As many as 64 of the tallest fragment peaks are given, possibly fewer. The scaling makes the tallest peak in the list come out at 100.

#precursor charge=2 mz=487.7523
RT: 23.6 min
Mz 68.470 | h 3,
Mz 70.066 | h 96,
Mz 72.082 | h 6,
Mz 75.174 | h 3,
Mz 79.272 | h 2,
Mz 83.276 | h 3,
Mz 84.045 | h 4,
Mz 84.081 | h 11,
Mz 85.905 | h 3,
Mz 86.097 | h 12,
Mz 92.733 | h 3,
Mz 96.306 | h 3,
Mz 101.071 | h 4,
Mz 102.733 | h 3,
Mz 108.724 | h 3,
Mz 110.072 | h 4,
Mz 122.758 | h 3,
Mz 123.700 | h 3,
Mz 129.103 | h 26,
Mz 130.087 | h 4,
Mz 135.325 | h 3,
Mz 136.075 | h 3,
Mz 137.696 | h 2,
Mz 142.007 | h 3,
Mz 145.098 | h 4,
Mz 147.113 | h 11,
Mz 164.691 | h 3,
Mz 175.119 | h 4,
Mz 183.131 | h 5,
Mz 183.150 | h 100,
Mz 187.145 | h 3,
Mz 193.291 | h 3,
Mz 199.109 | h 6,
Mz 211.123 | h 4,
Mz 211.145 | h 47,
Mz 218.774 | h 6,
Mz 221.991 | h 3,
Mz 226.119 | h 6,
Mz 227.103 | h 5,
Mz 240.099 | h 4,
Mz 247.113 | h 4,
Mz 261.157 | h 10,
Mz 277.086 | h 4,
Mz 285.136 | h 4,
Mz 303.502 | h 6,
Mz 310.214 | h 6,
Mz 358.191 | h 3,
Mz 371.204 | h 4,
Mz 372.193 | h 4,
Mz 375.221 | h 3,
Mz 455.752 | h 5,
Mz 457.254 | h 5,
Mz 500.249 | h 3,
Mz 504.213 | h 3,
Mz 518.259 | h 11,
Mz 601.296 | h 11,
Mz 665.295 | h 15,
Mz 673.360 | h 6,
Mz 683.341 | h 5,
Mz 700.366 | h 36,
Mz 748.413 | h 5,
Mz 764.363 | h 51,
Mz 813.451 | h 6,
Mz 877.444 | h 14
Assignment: PIVM[+15.9949]EQNK, probability 99%
Modifications: oxidation on M4
Elemental formula: C41H71N11O14S
Matched intensity: 79%
Bond coverage: 6 of 7
Source protein: Exportin-1 (emb, Q9TVM2)
Protein positions: 114-121
Species: Drosophila melanogaster
Peak annotations:
Imm-P	70.066
Imm-V	72.082
Imm-E-H2O	84.045
Imm-K-NH3	84.081
Imm-L/I	86.097
Imm-Q	101.071
y1-H2O	129.103
y1-NH3	130.087
y1	147.113
a2	183.150
b2	211.145
internal-VM[+15.9949]	247.113
y2	261.157
internal-M[+15.9949]E	277.086
b3	310.214
y3-H2O	371.204
y3-NH3	372.193
precursor-CH4SO++	455.752
b4	457.254
y4-H2O	500.249
internal-VM[+15.9949]EQ	504.213
y4	518.259
y5-CH4SO	601.296
y5	665.295
y6-CH4SO	700.366
y6	764.363
y7-CH4SO	813.451
y7	877.444

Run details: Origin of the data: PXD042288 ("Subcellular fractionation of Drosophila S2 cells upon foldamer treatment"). Sample origin: Drosophila melanogaster. Experimental condition: material: cultured cells; medium: Schneider's Drosophila medium; time: 48 h. Protease used: trypsin. Run on Q Exactive HF, fragmented with HCD.